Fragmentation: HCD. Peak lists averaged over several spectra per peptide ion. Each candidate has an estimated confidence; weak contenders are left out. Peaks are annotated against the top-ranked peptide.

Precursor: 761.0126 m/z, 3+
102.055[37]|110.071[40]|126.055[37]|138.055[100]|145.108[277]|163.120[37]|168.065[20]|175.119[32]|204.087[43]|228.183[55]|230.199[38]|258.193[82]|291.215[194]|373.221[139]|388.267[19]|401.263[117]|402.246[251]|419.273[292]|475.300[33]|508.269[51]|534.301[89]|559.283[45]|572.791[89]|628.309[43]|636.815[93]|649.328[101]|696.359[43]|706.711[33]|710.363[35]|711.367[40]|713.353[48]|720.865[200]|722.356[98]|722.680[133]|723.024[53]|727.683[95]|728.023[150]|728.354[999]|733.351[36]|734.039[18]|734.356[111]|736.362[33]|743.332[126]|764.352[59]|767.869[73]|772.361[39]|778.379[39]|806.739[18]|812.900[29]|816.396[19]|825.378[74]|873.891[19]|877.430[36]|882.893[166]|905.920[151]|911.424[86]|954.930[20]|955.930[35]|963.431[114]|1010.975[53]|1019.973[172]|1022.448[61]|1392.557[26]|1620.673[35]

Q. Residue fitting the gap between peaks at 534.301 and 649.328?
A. The spacing comes out at 115.027. That corresponds to aspartate (D), residue mass 115.027.

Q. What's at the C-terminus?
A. Lysine, K.

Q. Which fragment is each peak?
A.
- y1 +K[+144.1021], 291.22
- y2 +Q, 419.27
- y3 +D, 534.30
- y4 +D, 649.33
- y5 +D, 764.35
- y6 +F, 911.42
- y9++ +K[+144.1021]EQ, 720.87
- y10++ +D, 778.38
- b1 +[+144.1021]-L, 258.19
- b2 +D, 373.22
- b4 +GE, 559.28
- y2-H2O, 401.26
- y7-NH3, 1022.45
- y13-H3PO4++, 905.92
- y14-H3PO4++, 963.43
- b5-H3PO4, 628.31
- b6-H3PO4, 743.33
- b7-H3PO4++, 508.27
- b8-H3PO4++, 572.79
- b9-H3PO4++, 636.82
- b11-H3PO4++, 767.87
- b12-H3PO4++, 825.38
- b13-H3PO4++, 882.89
- a1, 230.20
- a3, 402.25
- precursor-H3PO4+++, 728.35
- imm. E, 102.06
- cleaved tag, 145.11

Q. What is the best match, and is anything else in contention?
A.
1) [+144.1021]-LDGES[+79.9663]DK[+144.1021]EQFDDDQK[+144.1021] (near certain)

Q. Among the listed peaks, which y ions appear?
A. y1, y2, y3, y4, y5, y6, y9 and y10.